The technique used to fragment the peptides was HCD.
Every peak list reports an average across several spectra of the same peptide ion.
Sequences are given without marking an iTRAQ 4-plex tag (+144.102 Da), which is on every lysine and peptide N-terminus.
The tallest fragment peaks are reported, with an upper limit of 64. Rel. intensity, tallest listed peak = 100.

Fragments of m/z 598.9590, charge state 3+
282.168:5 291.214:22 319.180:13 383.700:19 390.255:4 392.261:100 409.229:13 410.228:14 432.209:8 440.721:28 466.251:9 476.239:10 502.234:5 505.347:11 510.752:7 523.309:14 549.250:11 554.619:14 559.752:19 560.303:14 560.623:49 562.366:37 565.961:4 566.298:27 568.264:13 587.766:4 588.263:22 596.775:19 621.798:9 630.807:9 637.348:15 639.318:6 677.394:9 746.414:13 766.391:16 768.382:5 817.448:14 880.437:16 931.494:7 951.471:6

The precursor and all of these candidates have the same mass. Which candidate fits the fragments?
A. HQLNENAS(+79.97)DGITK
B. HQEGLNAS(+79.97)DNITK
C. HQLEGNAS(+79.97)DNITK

Choice A (HQLNENAS(+79.97)DGITK). Matched b and y ions by option: 16 for A, 5 for B and 6 for C.

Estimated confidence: confident, 99%
Ion assignments: 282.168 = b1, 291.214 = y1, 319.180 = b4++, 383.700 = b5++, 392.261 = y2, 409.229 = y7-H3PO4++, 410.228 = b2, 432.209 = b6-NH3++, 440.721 = b6++, 466.251 = y8-H3PO4++, 476.239 = b7++, 505.347 = y3, 510.752 = b8-H3PO4++, 523.309 = b3, 562.366 = y4, 566.298 = parent-H3PO4+++, 568.264 = b9-H3PO4++, 596.775 = b10-H3PO4++, 637.348 = b4, 677.394 = y5, 746.414 = y6-H3PO4, 766.391 = b5, 817.448 = y7-H3PO4, 880.437 = b6, 931.494 = y8-H3PO4, 951.471 = b7